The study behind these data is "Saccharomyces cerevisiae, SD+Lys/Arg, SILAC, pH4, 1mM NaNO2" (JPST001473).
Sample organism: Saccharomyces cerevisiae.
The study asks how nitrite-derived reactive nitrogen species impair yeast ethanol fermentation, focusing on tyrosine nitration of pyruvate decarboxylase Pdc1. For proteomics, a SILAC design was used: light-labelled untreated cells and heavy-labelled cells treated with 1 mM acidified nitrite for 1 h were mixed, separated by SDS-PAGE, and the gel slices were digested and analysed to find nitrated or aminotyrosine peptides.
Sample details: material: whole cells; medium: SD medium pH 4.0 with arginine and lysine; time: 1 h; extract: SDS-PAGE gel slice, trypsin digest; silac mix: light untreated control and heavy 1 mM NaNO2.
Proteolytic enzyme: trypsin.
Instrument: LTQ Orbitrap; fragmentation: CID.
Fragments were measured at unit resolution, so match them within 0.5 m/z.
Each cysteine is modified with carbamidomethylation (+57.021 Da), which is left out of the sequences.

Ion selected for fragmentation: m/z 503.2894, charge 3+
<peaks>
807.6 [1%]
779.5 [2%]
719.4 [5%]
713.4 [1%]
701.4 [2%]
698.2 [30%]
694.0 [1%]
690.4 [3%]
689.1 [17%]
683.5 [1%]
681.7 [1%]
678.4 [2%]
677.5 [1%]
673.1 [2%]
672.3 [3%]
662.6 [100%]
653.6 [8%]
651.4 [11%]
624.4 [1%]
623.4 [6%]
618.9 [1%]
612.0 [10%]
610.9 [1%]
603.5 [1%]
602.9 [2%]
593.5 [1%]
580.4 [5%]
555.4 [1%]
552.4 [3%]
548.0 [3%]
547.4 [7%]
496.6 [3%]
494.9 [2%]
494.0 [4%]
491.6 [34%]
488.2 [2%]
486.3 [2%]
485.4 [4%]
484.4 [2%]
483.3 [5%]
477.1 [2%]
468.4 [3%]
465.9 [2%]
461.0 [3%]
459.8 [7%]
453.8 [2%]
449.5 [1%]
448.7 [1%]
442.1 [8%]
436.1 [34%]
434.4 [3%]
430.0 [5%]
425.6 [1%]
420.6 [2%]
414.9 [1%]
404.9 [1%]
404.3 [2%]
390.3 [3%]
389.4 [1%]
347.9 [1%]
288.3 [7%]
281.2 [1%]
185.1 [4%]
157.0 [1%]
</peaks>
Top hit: IATEASKLAAYNKK, 99%
Modified residues: none
Molecular formula: C67H114N18O21
Mass error: +3.8 ppm
Matched intensity: 60%
Backbone bonds with an ion: 7 of 13
Neutral mass: 1506.846 Da
Order not shown by the fragments: A5-K7, L8-A9, Y11-K14
Fragment annotation:
<peaks>
807.6 [1%] <unassigned>
779.5 [2%] <unassigned>
719.4 [5%] <unassigned>
713.4 [1%] <unassigned>
701.4 [2%] <b7>
698.2 [30%] <y13²⁺>
694.0 [1%] <unassigned>
690.4 [3%] <unassigned>
689.1 [17%] <y13-H2O²⁺>
683.5 [1%] <unassigned>
681.7 [1%] <unassigned>
678.4 [2%] <unassigned>
677.5 [1%] <unassigned>
673.1 [2%] <unassigned>
672.3 [3%] <unassigned>
662.6 [100%] <y12²⁺>
653.6 [8%] <y12-H2O²⁺>
651.4 [11%] <unassigned>
624.4 [1%] <y5+i>
623.4 [6%] <y5>
618.9 [1%] <unassigned>
612.0 [10%] <y11²⁺>
610.9 [1%] <unassigned>
603.5 [1%] <unassigned>
602.9 [2%] <unassigned>
593.5 [1%] <unassigned>
580.4 [5%] <unassigned>
555.4 [1%] <unassigned>
552.4 [3%] <y4>
548.0 [3%] <unassigned>
547.4 [7%] <y10²⁺>
496.6 [3%] <unassigned>
494.9 [2%] <unassigned>
494.0 [4%] <unassigned>
491.6 [34%] <unassigned>
488.2 [2%] <unassigned>
486.3 [2%] <unassigned>
485.4 [4%] <unassigned>
484.4 [2%] <unassigned>
483.3 [5%] <unassigned>
477.1 [2%] <unassigned>
468.4 [3%] <unassigned>
465.9 [2%] <unassigned>
461.0 [3%] <unassigned>
459.8 [7%] <unassigned>
453.8 [2%] <unassigned>
449.5 [1%] <unassigned>
448.7 [1%] <unassigned>
442.1 [8%] <y12³⁺>
436.1 [34%] <y12-H2O³⁺>
434.4 [3%] <unassigned>
430.0 [5%] <unassigned>
425.6 [1%] <unassigned>
420.6 [2%] <unassigned>
414.9 [1%] <unassigned>
404.9 [1%] <unassigned>
404.3 [2%] <y7²⁺>
390.3 [3%] <unassigned>
389.4 [1%] <unassigned>
347.9 [1%] <unassigned>
288.3 [7%] <unassigned>
281.2 [1%] <unassigned>
185.1 [4%] <b2>
157.0 [1%] <unassigned>
</peaks>